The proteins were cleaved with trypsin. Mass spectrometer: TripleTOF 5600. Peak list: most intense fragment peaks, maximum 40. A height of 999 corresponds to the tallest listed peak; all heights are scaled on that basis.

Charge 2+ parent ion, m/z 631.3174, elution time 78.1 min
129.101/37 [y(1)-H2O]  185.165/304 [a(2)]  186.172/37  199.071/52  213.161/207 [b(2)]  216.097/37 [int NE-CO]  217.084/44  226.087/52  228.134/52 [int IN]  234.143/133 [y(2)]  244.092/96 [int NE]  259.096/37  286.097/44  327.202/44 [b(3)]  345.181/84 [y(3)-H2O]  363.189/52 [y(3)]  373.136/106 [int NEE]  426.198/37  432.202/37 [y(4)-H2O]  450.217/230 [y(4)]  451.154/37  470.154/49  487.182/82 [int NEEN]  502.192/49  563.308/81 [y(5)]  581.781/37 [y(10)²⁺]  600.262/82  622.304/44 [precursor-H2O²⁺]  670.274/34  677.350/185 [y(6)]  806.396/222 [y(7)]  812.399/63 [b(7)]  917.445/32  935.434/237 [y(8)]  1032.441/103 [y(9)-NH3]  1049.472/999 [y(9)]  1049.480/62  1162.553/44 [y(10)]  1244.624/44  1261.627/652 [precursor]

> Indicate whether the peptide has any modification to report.
No, nothing to report.

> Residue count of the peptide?
The peptide has 11 residues.

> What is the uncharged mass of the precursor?
By the relation M = (m/z − 1.00728) × 2, M is 1260.620 Da.

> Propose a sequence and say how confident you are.
VINEENISESK
Confidence in the match: 99%

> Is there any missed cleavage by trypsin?
None were missed.